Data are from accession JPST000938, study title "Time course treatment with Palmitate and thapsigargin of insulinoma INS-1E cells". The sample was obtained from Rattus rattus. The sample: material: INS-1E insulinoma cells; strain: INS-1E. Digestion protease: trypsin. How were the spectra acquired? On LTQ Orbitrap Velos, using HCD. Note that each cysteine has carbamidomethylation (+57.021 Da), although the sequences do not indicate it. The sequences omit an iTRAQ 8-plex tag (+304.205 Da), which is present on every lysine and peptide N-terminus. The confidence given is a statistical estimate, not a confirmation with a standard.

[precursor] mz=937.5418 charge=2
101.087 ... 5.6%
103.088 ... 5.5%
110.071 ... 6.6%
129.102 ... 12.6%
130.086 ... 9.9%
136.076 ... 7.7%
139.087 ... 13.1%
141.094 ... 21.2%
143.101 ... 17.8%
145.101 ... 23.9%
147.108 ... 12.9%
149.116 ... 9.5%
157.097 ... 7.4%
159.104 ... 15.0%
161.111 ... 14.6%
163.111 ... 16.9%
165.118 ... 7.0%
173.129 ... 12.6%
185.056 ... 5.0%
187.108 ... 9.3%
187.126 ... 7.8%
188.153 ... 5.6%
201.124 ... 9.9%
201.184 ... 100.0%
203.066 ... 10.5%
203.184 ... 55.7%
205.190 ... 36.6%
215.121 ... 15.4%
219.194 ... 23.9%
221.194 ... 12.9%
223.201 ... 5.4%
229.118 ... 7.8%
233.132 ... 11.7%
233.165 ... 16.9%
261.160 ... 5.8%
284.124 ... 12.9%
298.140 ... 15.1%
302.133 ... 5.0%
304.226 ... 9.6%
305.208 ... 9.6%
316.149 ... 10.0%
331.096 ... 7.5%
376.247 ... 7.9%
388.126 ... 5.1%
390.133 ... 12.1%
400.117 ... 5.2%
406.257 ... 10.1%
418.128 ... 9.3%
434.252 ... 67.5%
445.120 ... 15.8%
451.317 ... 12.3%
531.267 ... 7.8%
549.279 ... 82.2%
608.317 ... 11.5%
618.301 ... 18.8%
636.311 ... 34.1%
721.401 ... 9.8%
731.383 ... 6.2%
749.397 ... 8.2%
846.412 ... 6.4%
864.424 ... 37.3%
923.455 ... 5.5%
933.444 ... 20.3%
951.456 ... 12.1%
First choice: EDSLDSVLFLK
Posterior probability: 99%
Elemental formula: C71[13C]14H140N18[15N]2O26
Precursor mass error: +1.7 ppm
Bond coverage: 7 of 10
Precursor neutral mass: 1873.069 Da
Residues whose order the peaks leave open: V7-L10
Peaks accounted for: 284.124 -> DSV-H2O internal; 298.140 -> DSL-H2O internal; 302.133 -> DSV internal; 305.208 -> whole tag; 316.149 -> DSL internal; 406.257 -> a1; 434.252 -> b1; 451.317 -> y1; 531.267 -> b2-H2O; 549.279 -> b2; 608.317 -> a3; 618.301 -> b3-H2O; 636.311 -> b3; 721.401 -> a4; 731.383 -> b4-H2O; 749.397 -> b4; 846.412 -> b5-H2O; 864.424 -> b5; 923.455 -> a6; 933.444 -> b6-H2O; 951.456 -> b6